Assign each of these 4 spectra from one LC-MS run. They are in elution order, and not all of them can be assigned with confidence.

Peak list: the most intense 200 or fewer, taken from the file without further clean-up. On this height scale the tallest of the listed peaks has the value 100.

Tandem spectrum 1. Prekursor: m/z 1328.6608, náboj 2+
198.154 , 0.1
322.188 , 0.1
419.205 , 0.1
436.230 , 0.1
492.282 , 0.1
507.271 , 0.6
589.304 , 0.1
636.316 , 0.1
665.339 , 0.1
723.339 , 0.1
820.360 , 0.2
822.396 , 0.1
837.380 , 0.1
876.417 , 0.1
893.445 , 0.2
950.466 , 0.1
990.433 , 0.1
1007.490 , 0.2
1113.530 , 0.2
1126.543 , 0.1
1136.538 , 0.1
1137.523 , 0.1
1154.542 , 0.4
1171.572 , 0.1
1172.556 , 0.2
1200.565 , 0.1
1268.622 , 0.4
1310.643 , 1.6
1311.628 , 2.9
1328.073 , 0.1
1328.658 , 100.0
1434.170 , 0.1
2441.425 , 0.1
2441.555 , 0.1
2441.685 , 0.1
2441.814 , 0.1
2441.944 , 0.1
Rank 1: LNADGATN[Deamidated]LSLEKKSYINSEANFR (low) or LN[Deamidated]ADGATNLSLEKKSYINSEANFR (low)
Neutral mass: 2655.307 Da
Labelled peaks for the leading candidate:
322.19 → y2
436.23 → y3
507.27 → y4
636.32 → y5
723.34 → y6
837.38 → y7
950.47 → y8
1113.53 → y9
893.45 → y15++
1200.57 → b12
419.21 → y3-NH3
820.36 → y7-NH3
1310.64 → b13-H2O
1311.63 → b13-NH3
1328.66 → p++
492.28 → int KSYI

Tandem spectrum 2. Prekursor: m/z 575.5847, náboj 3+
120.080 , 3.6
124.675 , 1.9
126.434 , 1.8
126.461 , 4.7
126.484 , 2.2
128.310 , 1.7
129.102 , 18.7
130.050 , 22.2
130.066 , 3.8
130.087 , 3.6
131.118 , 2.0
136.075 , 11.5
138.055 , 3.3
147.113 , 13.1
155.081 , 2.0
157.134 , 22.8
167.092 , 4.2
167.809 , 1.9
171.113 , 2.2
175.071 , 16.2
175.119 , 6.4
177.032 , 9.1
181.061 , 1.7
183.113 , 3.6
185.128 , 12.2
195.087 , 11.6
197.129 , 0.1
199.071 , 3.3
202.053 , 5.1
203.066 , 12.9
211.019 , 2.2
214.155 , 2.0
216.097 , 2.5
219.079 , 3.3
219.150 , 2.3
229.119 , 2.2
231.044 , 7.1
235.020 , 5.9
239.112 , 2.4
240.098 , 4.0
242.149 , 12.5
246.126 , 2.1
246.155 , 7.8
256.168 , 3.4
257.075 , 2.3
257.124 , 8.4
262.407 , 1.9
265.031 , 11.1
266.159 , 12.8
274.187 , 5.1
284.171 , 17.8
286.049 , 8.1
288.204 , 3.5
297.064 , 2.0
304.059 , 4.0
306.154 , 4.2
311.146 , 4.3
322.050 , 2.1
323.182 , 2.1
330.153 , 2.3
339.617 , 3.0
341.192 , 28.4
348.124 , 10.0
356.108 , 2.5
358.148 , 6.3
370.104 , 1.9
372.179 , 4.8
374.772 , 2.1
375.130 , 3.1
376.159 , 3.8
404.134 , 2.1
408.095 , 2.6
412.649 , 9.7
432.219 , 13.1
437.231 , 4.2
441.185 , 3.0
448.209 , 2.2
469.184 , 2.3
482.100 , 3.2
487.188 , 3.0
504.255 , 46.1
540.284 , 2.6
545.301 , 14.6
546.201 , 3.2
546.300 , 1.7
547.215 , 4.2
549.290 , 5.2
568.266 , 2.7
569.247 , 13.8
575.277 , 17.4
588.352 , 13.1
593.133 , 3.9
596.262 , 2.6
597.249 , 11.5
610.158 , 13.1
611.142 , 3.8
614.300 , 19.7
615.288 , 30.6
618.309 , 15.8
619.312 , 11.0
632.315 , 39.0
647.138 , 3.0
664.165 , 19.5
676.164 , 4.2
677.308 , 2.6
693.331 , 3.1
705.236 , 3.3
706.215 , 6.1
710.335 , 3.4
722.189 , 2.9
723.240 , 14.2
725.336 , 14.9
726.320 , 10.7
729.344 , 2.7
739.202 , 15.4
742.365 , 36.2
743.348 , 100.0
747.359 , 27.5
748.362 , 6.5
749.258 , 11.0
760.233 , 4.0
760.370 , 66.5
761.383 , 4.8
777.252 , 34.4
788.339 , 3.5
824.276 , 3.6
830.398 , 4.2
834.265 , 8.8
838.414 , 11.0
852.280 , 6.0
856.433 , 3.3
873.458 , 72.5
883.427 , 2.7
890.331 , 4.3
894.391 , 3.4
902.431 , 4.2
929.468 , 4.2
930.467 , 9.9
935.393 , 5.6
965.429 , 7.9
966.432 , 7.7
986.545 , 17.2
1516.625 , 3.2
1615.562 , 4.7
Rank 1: DSC[Glutathione]QIIQQYGHK (fairly high)
Modified residues: glutathionylation on C3
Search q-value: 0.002
Neutral mass: 1723.732 Da
Labelled peaks:
147.11 → y1
284.17 → y2
341.19 → y3
504.26 → y4
632.32 → y5
760.37 → y6
873.46 → y7
437.23 → y7++
986.55 → y8
203.07 → b2
611.14 → b3
739.20 → b4
852.28 → b5
129.10 → y1-H2O
130.09 → y1-NH3
266.16 → y2-H2O
323.18 → y3-H2O
615.29 → y5-NH3
743.35 → y6-NH3
372.18 → y6-NH3++
856.43 → y7-NH3
549.29 → y9-NH3++
593.13 → b3-H2O
834.27 → b5-H2O
175.07 → a2
167.09 → int GH-CO
195.09 → int GH
214.16 → int QI-CO
242.15 → int QI
257.12 → int QQ
358.15 → int YGH
136.08 → immonium Y

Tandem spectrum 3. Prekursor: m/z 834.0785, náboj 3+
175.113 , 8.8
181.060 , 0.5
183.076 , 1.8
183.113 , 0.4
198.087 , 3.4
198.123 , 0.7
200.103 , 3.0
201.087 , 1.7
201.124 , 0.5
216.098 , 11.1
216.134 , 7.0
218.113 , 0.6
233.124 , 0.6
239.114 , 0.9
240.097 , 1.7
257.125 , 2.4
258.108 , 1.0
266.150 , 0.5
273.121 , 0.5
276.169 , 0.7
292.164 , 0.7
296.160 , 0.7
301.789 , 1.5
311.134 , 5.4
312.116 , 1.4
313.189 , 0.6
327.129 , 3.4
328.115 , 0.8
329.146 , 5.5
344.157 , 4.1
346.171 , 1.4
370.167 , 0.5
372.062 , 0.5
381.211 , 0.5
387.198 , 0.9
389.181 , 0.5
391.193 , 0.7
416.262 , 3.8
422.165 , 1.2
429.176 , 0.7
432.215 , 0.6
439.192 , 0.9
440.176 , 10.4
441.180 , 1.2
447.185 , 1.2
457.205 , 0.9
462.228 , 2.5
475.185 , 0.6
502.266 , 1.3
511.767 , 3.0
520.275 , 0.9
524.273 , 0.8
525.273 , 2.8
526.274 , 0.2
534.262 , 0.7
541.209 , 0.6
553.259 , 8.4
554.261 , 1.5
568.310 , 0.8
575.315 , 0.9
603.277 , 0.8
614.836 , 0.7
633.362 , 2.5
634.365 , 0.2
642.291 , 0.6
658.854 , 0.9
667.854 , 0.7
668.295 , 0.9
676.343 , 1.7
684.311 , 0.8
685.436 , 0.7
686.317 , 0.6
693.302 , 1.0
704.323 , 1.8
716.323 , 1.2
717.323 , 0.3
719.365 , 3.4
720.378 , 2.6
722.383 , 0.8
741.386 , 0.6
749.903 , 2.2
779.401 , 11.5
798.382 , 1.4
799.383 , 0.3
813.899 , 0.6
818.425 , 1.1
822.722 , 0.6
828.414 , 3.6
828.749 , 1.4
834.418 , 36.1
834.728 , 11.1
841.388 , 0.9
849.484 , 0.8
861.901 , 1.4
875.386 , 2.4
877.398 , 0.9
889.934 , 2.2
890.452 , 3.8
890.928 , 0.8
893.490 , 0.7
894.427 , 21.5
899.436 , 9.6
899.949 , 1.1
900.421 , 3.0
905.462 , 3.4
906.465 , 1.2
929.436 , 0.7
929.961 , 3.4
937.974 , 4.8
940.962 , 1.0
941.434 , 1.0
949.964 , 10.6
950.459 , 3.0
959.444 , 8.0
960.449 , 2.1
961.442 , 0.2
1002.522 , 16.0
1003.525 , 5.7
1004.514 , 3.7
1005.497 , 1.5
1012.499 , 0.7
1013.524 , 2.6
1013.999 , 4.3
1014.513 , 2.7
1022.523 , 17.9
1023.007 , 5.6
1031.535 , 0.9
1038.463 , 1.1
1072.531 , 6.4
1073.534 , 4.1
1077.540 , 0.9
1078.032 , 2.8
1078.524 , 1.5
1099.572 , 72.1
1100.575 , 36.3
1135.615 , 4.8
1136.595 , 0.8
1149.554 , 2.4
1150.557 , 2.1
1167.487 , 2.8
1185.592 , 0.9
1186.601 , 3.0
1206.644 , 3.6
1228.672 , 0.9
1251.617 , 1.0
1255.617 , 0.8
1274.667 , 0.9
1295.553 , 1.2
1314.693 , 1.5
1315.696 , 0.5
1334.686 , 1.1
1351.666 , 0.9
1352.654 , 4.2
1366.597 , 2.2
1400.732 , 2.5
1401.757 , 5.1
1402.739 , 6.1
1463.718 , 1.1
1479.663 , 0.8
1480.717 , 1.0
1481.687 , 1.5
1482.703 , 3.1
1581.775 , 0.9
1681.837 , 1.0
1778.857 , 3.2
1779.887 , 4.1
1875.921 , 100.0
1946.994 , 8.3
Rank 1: QD[Dehydrated]TFKTGNYEQALKDGFLATDR (medium) or QDT[Dehydrated]FKTGNYEQALKDGFLATDR (very low)
Same sequence; the site is what is uncertain.
Neutral mass: 2499.214 Da
Labelled peaks for the leading candidate:
391.19 → y3
462.23 → y4
575.32 → y5
722.38 → y6
779.40 → y7
894.43 → y8
1022.52 → y9
511.77 → y9++
1135.62 → y10
568.31 → y10++
1206.64 → y11
1334.69 → y12
667.85 → y12++
1463.72 → y13
813.90 → y14++
899.44 → y16++
949.96 → y17++
1014.00 → y18++
327.13 → b3
1778.86 → b16
889.93 → b16++
273.12 → y2-NH3
877.40 → y8-NH3
1004.51 → y9-H2O
1005.50 → y9-NH3
658.85 → y12-H2O++
1779.89 → y16-H2O
890.45 → y16-H2O++
940.96 → y17-H2O++
941.43 → y17-NH3++
686.32 → b6-NH3
198.09 → a2
828.41 → p-NH3+++
311.13 → int EQA-H2O
313.19 → int QAL
329.15 → int EQA
828.75 → p-NH3+++ iso1
950.46 → y17++ iso1

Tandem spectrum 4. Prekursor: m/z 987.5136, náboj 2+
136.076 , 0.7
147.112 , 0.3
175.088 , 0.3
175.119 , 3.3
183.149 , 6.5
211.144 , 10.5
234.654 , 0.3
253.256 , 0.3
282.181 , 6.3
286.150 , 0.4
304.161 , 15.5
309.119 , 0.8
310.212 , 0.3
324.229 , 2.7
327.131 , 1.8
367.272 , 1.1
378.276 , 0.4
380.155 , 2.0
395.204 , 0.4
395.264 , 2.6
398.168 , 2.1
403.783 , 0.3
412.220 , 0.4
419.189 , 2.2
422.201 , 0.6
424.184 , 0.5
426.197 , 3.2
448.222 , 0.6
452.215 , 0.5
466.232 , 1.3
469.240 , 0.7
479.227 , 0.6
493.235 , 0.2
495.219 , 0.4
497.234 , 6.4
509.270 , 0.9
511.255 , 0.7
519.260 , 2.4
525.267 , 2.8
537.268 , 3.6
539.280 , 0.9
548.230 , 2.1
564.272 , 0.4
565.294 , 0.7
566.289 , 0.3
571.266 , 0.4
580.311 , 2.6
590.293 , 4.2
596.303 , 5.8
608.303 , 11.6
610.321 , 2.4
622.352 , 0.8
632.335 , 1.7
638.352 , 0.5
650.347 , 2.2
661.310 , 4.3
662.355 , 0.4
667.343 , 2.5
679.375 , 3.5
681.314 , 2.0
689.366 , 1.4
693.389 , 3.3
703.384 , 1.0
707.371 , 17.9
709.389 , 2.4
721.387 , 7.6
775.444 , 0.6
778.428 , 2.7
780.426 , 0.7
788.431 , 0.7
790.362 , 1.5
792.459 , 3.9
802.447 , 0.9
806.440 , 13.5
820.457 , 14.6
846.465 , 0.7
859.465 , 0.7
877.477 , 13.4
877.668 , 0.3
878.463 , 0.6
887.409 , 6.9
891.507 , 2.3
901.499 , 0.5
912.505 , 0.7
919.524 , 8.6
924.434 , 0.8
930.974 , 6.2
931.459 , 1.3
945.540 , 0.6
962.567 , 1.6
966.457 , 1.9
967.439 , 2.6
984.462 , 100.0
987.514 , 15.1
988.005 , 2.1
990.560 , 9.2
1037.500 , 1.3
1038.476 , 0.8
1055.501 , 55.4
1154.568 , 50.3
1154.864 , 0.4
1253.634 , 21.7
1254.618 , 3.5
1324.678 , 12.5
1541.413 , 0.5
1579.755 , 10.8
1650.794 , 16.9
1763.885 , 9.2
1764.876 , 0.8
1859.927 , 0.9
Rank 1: IPLAD[Dehydrated]GTAVVAPPEIEDER (medium) or IPLADGT[Dehydrated]AVVAPPEIEDER (very low)
Same sequence; the site is what is uncertain.
Neutral mass: 1973.013 Da
Labelled peaks for the leading candidate:
175.12 → y1
304.16 → y2
419.19 → y3
548.23 → y4
661.31 → y5
790.36 → y6
887.41 → y7
984.46 → y8
1055.50 → y9
1154.57 → y10
1253.63 → y11
1324.68 → y12
1579.76 → y15
1650.79 → y16
1763.89 → y17
930.97 → y18++
211.14 → b2
324.23 → b3
395.26 → b4
650.35 → b7
721.39 → b8
820.46 → b9
919.52 → b10
990.56 → b11
286.15 → y2-H2O
966.46 → y8-H2O
967.44 → y8-NH3
1038.48 → y9-NH3
632.34 → b7-H2O
703.38 → b8-H2O
802.45 → b9-H2O
183.15 → a2
367.27 → a4
622.35 → a7
693.39 → a8
792.46 → a9
962.57 → a11
987.51 → p++
282.18 → int PLA
327.13 → int AD[Dehydrated]GT
537.27 → int PLAD[Dehydrated]GT
1764.88 → y17 iso1

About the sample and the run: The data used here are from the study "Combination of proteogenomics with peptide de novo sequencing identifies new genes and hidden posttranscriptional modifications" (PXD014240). Species sampled: Sordaria macrospora. Sample details: strain: R19027 (wild type); genotype: wild type; genome: PRJNA391581; material: mycelium; time: 7 days; medium: BMM liquid medium; method: trypsin digestion, pH 8. Digested with trypsin.